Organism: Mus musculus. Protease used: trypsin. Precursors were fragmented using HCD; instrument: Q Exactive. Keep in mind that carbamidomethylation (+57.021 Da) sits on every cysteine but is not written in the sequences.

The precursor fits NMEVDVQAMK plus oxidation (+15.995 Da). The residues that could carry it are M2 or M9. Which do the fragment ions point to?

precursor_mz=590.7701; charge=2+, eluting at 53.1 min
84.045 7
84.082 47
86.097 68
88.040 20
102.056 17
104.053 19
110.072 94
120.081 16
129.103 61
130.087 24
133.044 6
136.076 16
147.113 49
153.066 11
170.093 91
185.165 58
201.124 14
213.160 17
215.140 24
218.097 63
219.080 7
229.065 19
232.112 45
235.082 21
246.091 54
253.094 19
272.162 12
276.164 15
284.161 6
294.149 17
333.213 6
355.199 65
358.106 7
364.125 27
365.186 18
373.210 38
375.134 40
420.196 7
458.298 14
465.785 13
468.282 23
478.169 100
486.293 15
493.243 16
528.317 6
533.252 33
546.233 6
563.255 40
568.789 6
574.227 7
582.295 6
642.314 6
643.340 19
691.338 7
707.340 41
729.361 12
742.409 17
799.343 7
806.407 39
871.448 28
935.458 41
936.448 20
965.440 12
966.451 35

The site is M9: NMEVDVQAM(ox)K. There is a fit between b2 at 246.091, y6 at 707.340 and y8 at 935.458 and M9, and none between b2 at 246.091, y6 at 707.340 and y8 at 935.458 and M2.

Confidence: 99%
Fragment assignments:
218.097,a2
129.103,y1-18
246.091,b2
147.113,y1
84.082,K-17 immonium
935.458,y8
707.340,y6
375.134,b3
806.407,y7
871.448,y8-64
130.087,y1-17
88.040,D immonium
104.053,M immonium
643.340,y6-64
229.065,b2-17
365.186,y3
102.056,E immonium
742.409,y7-64
294.149,y2
493.243,y4
358.106,b3-17
84.045,E-18 immonium
528.317,y5-64